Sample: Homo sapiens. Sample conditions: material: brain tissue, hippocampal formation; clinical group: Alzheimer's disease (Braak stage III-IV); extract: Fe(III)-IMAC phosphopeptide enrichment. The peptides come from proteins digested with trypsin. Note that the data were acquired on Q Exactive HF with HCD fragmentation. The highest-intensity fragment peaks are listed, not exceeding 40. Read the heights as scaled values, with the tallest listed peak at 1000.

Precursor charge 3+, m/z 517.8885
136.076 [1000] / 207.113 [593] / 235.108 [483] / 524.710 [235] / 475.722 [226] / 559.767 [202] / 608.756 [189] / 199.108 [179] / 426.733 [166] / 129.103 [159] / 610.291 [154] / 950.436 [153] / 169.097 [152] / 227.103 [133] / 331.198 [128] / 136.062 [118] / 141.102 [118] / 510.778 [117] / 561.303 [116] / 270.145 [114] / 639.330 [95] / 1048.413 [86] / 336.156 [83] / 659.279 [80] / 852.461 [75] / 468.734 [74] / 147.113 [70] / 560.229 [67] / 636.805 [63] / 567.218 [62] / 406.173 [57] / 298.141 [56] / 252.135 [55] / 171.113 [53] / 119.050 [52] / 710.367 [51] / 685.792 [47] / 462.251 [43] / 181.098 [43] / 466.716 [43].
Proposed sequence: YATPAPSAKS[+79.9663]S[+79.9663]PSK
Posterior probability: 0.80
Other candidates: YATPAPS[+79.9663]AKSS[+79.9663]PSK, probability 0.10
Source protein: Dihydropyrimidinase-related protein 1 (CRMP1, Q14194) | Species: Homo sapiens
Marked peaks (first sequence):
136.076 [1000] [immonium Y] / 207.113 [593] [a2] / 235.108 [483] [b2] / 524.710 [235] [y9 2+] / 475.722 [226] [y9-H3PO4 2+] / 559.767 [202] [y11-H3PO4 2+] / 608.756 [189] [y11 2+] / 199.108 [179] [int(TP)] / 426.733 [166] [?] / 129.103 [159] [y1-H2O] / 610.291 [154] [y12-H3PO4 2+] / 950.436 [153] [y9-H3PO4] / 169.097 [152] [int(PA)] / 227.103 [133] [?] / 331.198 [128] [y3] / 136.062 [118] [?] / 141.102 [118] [int(PA-CO)] / 510.778 [117] [?] / 561.303 [116] [?] / 270.145 [114] [int(ATP)] / 639.330 [95] [?] / 1048.413 [86] [y9] / 336.156 [83] [b3] / 659.279 [80] [y12 2+] / 852.461 [75] [?] / 468.734 [74] [?] / 147.113 [70] [y1] / 560.229 [67] [y10 2+] / 636.805 [63] [?] / 567.218 [62] [y5-H3PO4] / 406.173 [57] [y11 3+] / 298.141 [56] [?] / 252.135 [55] [int(ATP-H2O)] / 171.113 [53] [int(TP-CO)] / 119.050 [52] [?] / 710.367 [51] [?] / 685.792 [47] [y13-H2O 2+] / 462.251 [43] [?] / 181.098 [43] [int(TP-H2O)] / 466.716 [43] [?].